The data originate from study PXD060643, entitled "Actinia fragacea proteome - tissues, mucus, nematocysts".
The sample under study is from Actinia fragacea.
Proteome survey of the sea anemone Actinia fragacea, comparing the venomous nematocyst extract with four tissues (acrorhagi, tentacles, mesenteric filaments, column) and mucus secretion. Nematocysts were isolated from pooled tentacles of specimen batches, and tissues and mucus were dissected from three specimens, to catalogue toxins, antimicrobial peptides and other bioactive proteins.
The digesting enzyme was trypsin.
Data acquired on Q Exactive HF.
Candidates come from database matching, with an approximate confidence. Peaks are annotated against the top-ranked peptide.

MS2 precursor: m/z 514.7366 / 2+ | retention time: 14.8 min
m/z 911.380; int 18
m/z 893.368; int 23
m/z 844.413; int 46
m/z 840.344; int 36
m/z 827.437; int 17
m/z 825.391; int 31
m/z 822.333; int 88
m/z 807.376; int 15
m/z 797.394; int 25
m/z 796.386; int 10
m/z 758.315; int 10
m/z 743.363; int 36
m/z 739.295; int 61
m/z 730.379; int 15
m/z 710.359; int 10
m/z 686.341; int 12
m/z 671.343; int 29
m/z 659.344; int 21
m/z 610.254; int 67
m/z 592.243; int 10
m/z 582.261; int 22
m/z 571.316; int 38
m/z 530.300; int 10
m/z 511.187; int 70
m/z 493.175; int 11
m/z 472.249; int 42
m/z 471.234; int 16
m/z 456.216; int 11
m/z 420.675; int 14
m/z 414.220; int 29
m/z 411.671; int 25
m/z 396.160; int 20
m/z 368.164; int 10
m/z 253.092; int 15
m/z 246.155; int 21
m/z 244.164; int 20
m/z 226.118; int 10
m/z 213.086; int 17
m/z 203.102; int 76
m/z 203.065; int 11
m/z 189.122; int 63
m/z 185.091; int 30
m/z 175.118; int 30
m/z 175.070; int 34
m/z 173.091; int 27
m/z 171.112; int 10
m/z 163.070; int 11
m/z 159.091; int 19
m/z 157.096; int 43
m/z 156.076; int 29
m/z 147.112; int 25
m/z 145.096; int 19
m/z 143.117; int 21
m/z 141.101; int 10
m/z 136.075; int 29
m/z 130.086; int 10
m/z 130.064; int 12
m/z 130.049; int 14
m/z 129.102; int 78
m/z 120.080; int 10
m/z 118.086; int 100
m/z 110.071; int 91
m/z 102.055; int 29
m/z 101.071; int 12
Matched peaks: 118.086 -> y(1); 189.122 -> y(2); 396.160 -> b(4); 511.187 -> b(5); 610.254 -> b(6); 739.295 -> b(7); 840.344 -> b(8); 420.675 -> b(8)++; 911.380 -> b(9); 171.112 -> y(2)-H2O; 493.175 -> b(5)-H2O; 592.243 -> b(6)-H2O; 822.333 -> b(8)-H2O; 411.671 -> b(8)-H2O++; 893.368 -> b(9)-H2O; 368.164 -> a(4); 582.261 -> a(6); 102.055 -> Imm-E; 110.071 -> Imm-H
Hits:
* SGNHDVETAV, probability 0.99
Modifications: none
Molecular formula: C41H65N13O18
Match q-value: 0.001
Neutral mass: 1027.459 Da
Peptide ends: one end was not made by the enzyme
Order not fixed by the main ion series: S1-H4